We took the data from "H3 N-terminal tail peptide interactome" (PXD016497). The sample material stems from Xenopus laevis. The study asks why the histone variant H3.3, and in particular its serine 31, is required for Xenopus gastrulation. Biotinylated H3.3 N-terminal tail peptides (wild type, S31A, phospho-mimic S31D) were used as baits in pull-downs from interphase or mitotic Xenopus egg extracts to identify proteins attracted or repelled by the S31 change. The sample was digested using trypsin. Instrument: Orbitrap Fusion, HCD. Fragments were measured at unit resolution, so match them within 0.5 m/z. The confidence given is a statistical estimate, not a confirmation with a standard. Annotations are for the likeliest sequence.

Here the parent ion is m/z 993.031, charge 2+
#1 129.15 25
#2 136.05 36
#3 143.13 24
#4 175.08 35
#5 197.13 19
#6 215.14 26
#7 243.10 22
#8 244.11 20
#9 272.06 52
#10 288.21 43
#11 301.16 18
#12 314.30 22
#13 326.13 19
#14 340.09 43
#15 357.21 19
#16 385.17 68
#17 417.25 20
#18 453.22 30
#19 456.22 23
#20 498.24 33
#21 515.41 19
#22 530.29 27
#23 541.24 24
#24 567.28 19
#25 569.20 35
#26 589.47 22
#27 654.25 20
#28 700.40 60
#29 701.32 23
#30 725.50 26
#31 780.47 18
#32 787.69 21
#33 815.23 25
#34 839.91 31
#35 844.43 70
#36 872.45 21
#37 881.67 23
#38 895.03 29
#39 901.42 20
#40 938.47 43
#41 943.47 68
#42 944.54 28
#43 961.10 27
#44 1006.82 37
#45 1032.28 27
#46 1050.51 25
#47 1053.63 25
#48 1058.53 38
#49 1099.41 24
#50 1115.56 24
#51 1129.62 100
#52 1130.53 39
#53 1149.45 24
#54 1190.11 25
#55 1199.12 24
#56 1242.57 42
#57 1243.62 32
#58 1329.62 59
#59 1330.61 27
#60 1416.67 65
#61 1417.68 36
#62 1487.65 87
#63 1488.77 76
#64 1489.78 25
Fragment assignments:
mz,ion
175.08,y_1
288.21,y_2
417.25,y_3
530.29,y_4
700.40,y_6
872.45,y_8
943.47,y_9
1058.53,y_10
1129.62,y_11
1242.57,y_12
1329.62,y_13
1416.67,y_14
1487.65,y_15
143.13,b_2
272.06,b_3
385.17,b_4
498.24,b_5
569.20,b_6
357.21,a_4
541.24,a_6
701.32,y_6 iso1
944.54,y_9 iso1
1130.53,y_11 iso1
1243.62,y_12 iso1
1330.61,y_13 iso1
1417.68,y_14 iso1
1488.77,y_15 iso1
Peptide candidates:
  AAELIASSLADAGDGLIELR | 0.99
Mods: none
Formula: C85H145N23O31
Backbone bonds with an ion: 16 of 19
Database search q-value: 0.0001
Protein: Prohibitin (phb1.L, Q7ZYF7)
Residues: 220-239
Protein's organism: Xenopus laevis